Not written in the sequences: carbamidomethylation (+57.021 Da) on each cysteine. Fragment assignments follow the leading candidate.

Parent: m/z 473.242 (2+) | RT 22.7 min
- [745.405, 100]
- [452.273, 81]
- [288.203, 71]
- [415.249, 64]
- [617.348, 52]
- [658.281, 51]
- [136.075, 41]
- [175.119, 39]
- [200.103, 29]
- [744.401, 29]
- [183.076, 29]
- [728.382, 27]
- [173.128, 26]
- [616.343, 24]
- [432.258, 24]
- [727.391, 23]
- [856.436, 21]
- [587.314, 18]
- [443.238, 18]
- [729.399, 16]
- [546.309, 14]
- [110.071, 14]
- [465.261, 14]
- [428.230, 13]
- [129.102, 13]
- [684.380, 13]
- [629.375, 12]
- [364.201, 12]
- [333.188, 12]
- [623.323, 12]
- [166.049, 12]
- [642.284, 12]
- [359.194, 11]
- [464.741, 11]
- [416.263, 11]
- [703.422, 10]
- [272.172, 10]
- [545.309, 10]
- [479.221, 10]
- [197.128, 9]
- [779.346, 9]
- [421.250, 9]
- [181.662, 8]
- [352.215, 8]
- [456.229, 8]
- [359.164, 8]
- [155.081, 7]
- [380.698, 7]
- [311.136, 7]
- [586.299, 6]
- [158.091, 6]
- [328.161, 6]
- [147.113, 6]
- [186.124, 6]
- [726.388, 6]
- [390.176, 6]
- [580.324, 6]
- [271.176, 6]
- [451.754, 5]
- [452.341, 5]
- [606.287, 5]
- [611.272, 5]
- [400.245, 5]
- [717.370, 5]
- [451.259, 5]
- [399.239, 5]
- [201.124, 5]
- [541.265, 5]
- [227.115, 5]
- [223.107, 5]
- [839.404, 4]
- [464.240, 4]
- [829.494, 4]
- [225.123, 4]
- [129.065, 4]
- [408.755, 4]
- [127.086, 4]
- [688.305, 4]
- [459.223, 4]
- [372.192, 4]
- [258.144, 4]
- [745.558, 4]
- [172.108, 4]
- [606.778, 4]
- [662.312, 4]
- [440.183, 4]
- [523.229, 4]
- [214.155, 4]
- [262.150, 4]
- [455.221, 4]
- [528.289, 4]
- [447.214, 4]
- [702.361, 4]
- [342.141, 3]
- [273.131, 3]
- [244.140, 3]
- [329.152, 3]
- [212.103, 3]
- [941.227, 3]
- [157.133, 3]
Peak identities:
mz,ion
175.119,y1
288.203,y2
587.314,y5
244.140,b2
359.164,b3
456.229,b4
658.281,b6
158.091,y1-NH3
271.176,y2-NH3
227.115,b2-NH3
342.141,b3-NH3
464.240,parent-H2O^2
Possible identities:
1. SRDPSDLR, 0.95
From protein: Possible transcriptional regulatory protein (Probably MarR-family) (Rv0042c, P71699)
Location: 132-139
Precursor neutral mass: 944.469 Da
Residues the ladder does not order: S1-R2, S5-D6
Likely also present: AQQAEQIR (2+), giving b2 200.103, b3 328.161, y3 416.263, y4 545.309, y5 616.343, y6 744.401

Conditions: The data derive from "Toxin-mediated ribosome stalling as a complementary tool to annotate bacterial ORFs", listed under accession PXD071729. The sample material stems from Mycobacterium tuberculosis H37Rv. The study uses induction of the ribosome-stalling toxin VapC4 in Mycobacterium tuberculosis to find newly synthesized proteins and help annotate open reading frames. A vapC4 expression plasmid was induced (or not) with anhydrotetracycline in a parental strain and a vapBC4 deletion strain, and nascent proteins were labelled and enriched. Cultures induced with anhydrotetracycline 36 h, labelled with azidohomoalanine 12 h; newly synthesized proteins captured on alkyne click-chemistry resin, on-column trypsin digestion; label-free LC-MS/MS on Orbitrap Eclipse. The proteins had been digested by trypsin. Acquired on Orbitrap Eclipse.